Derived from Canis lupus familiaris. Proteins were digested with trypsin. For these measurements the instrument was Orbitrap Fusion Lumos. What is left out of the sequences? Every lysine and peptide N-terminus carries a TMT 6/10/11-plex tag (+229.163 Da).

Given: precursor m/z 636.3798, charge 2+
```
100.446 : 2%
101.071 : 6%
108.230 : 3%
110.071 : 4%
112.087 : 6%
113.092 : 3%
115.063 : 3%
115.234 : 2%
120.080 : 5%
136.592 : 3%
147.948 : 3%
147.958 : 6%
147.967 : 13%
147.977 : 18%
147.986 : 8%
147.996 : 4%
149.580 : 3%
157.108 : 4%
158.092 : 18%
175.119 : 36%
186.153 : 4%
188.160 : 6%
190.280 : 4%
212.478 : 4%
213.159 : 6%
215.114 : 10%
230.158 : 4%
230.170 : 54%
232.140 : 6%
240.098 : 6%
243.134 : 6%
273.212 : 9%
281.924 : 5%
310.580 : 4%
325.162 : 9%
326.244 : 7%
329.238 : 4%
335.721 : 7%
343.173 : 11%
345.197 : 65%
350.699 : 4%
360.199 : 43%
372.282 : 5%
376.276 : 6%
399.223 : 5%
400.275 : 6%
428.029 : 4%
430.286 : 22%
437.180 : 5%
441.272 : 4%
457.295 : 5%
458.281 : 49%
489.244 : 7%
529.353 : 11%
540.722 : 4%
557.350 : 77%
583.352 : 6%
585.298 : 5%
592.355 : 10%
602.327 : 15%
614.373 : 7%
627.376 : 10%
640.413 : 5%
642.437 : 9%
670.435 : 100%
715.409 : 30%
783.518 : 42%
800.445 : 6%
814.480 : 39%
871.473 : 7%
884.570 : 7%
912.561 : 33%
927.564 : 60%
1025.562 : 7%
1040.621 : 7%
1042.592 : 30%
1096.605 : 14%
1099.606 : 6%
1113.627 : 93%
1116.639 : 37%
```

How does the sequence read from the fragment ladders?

The neutral mass of the precursor (m/z 636.3798, 2+) is 1270.745 Da.

y ions read from the C-terminal end; the starting point is water plus a proton (19.018):
y1 175.119: +156.101 = R
y2 232.140: +57.021 = G
y3 360.199: +128.059 = Q
y4 489.244: +129.045 = E
y5 602.327: +113.083 = L/I
y6 715.409: +113.082 = L/I
y7 814.480: +99.071 = V
y8 927.564: +113.084 = L/I
Remainder from the last y ion to MH+: 344.19 = D with the terminal +229.16

The b series goes from the N-terminus, and its starting value is a proton (1.007):
b1 345.197: +344.190 = D with the terminal +229.16
b2 458.281: +113.084 = L/I
b3 557.350: +99.069 = V
b4 670.435: +113.085 = L/I
b5 783.518: +113.083 = L/I
b6 912.561: +129.043 = E
b7 1040.621: +128.060 = Q
Gap from the last b ion to MH+ - H2O: 213.12 = maybe G + R, or N + V; order not shown

DIVLLEQGR, calculated mass 1270.745 Da, is the peptide that was matched. The steps do not tell L from I, so the letters chosen there are not shown by the ladders.

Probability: 99%
Annotation:
y1	175.119
y2	232.140
y3	360.199
y4	489.244
y5	602.327
y6	715.409
y7	814.480
y8	927.564
b1	345.197
b2	458.281
b3	557.350
b4	670.435
b5	783.518
b6	912.561
b7	1040.621
y1-H2O	157.108
y1-NH3	158.092
y2-NH3	215.114
y3-NH3	343.173
y5-NH3	585.298
a2	430.286
a3	529.353
a4	642.437
a6	884.570
prec-H2O^2	627.376
int. IV	213.159
int. LE	243.134
int. IVL	326.244
Q immonium	101.071
R-NH3 immonium	112.087
cleaved tag	230.170